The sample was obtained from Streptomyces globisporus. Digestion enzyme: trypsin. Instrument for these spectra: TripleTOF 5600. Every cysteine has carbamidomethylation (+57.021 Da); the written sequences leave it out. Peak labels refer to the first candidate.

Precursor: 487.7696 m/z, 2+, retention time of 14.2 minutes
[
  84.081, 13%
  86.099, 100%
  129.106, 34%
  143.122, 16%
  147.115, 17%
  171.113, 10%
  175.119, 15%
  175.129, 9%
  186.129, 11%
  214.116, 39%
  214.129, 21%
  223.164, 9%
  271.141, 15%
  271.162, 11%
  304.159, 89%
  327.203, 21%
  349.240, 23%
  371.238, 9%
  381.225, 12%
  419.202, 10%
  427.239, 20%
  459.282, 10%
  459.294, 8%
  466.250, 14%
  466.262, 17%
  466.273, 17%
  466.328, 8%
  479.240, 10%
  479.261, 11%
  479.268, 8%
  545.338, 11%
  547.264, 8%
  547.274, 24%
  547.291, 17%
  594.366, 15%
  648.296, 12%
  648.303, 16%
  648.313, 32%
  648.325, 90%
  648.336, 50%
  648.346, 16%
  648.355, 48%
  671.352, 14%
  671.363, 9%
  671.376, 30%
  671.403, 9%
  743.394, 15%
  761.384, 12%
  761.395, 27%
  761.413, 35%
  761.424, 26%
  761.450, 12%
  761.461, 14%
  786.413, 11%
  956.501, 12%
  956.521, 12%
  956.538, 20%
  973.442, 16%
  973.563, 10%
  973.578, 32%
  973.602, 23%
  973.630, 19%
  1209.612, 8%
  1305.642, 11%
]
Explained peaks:
175.119  y(1) +R
304.159  y(2) +E
547.291  y(4) +KD
648.336  y(5) +T
761.413  y(6) +I
214.116  b(2) +(carb)-GL
327.203  b(3) +I
671.376  b(6) +TKD
743.394  y(6)-H2O
479.261  prec-NH3^2+
84.081  imm(K-NH3)
86.099  imm(L/I)
Top hit: (carb)-GLITKDER
Estimated confidence: medium
Neutral mass: 973.525 Da